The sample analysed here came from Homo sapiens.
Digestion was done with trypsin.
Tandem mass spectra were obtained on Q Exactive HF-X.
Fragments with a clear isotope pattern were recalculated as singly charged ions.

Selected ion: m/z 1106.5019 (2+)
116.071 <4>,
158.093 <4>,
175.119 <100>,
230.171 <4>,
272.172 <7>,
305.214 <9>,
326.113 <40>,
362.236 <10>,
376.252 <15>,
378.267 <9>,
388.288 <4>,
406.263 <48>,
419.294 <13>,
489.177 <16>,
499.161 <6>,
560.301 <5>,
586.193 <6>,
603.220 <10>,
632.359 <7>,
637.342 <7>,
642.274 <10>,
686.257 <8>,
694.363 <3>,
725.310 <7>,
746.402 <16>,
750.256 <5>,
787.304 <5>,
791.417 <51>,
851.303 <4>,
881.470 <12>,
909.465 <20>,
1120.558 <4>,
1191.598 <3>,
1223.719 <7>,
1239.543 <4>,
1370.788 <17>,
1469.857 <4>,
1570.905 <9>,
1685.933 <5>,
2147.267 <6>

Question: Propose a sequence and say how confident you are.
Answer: {"[TMTpro]-TPENYPNAGLTM[Oxidation]NYC[Trioxidation]R": "fairly confident, 90%"}

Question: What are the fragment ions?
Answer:
158.09,y1-NH3
175.12,y1
305.21,tag ion
326.11,y2
378.27,a1
406.26,b1
489.18,y3
586.19,y4-NH3
603.22,y4
632.36,b3
686.26,y5-CH4SO
746.40,b4
750.26,y5
787.30,y6-CH4SO
851.30,y6
881.47,a5
909.47,b5
1120.56,b7
1191.60,b8
1239.54,y11-CH4SO

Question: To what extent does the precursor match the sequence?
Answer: Calculation gives m/z 1106.5021, hence an error of -0.2 ppm.

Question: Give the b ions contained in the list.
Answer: b1, b3, b4, b5, b7 and b8.

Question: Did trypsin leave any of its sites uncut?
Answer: No site was missed.